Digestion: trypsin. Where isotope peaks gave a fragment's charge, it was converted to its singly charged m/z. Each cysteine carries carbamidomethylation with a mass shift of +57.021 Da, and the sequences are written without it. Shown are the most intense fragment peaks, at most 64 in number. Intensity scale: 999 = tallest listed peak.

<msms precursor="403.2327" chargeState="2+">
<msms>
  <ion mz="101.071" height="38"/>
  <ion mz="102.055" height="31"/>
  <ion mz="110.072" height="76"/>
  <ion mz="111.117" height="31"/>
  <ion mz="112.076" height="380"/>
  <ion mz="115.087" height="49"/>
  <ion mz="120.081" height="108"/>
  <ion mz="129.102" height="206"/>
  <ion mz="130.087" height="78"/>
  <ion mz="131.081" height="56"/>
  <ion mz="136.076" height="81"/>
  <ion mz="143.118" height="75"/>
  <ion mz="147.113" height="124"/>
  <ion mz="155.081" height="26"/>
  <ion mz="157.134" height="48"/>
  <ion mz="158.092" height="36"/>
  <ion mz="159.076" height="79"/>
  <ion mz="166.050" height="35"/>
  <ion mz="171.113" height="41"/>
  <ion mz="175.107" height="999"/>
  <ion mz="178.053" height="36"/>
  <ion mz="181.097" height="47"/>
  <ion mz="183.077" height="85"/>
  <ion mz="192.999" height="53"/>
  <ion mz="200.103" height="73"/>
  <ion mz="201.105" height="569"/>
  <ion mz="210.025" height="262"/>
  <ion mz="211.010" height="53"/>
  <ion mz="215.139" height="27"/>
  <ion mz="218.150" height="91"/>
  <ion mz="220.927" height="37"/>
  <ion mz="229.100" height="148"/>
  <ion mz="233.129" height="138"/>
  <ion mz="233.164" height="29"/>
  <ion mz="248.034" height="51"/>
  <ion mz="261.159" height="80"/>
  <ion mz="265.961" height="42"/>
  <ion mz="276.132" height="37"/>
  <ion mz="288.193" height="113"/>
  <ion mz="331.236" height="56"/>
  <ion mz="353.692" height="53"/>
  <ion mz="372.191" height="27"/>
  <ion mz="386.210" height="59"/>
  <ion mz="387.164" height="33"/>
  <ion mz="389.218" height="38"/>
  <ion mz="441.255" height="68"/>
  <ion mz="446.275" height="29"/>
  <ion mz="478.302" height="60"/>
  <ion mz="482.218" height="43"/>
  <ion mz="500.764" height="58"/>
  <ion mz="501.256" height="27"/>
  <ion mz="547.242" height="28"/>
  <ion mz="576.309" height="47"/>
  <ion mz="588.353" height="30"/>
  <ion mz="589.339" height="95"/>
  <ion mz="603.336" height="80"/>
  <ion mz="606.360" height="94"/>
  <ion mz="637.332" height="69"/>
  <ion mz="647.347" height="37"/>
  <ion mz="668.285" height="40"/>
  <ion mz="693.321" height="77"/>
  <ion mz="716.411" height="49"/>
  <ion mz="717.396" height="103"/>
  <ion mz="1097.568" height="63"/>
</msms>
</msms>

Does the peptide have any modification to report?
Nope.

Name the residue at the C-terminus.
It is lysine (K).

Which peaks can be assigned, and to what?
y(1): 147.11
y(2): 218.15
y(3): 331.24
y(4): 478.30
y(5): 606.36
b(2): 200.10
y(1)-H2O: 129.10
y(1)-NH3: 130.09
y(5)-NH3: 589.34
y(6)-NH3: 717.40
b(2)-NH3: 183.08
Q immonium: 101.07
F immonium: 120.08

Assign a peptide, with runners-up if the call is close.
AQQFLAK
Certainty: 0.99
Next best: none in contention

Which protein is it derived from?
MAPK regulated corepressor interacting protein 2 (Mcrip2, Q9CQB2), residues 149 to 155.